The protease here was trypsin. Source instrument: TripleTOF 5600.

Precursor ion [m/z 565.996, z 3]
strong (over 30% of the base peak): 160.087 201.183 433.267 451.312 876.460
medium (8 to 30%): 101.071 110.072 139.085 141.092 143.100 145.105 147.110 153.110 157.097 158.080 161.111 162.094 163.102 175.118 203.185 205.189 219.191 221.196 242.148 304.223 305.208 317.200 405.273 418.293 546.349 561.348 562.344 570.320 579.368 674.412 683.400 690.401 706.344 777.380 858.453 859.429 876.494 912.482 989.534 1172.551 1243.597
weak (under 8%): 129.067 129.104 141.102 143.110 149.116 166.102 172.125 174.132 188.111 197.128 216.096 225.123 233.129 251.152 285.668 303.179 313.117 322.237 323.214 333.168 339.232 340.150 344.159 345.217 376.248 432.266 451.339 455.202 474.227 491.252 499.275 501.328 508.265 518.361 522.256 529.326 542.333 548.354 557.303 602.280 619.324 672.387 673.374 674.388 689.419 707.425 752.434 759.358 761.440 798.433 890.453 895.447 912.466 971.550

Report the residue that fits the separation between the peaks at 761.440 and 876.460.
Measured gap 115.020 versus residue mass 115.027: a match to aspartate (D).

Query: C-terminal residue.
Lysine, symbol K.

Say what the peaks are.
b1 at 433.267, b5 at 876.460, y1 at 451.312, b2 at 546.349, y2-NH3 at 562.344, a1 at 405.273, y2 at 579.368, tag ion at 305.208, y3-NH3 at 690.401, b6 at 989.534, b3 at 674.412, Imm-Q at 101.071, b5-H2O at 858.453, b5-NH3 at 859.429, b6-H2O at 971.550, a2 at 518.361, b2-NH3 at 529.326, y3 at 707.425, y3-H2O at 689.419, b4 at 761.440

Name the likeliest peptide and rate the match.
[iTRAQ8plex]-QLQSDLQQK[iTRAQ8plex]
Reliability: very strong, 99%
Other candidates: none found

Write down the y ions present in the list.
y1, y2 and y3.

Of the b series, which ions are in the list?
b1, b2, b3, b4, b5 and b6.